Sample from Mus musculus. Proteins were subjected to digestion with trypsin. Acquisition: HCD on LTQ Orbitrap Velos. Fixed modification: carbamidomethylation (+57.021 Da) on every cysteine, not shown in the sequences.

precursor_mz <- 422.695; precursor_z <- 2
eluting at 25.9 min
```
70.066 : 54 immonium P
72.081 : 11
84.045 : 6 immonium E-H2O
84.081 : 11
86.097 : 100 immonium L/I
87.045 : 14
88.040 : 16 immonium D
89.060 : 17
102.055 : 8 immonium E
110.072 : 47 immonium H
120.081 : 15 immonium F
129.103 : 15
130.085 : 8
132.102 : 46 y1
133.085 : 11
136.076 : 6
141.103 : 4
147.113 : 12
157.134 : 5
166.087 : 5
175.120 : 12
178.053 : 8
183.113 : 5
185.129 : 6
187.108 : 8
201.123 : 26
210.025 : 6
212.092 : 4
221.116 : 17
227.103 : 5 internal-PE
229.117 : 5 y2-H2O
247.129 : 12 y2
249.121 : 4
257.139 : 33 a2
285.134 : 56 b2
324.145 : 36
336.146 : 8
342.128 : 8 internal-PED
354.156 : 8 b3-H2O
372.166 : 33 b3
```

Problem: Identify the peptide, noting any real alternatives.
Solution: HFSPEDL
Conf.: 0.85
Could also be: none

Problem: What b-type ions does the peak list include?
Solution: b2 and b3.

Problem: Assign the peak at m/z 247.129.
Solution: m/z 247.129 is assigned as y2, that is, the last 2 residues (DL), charge 1+.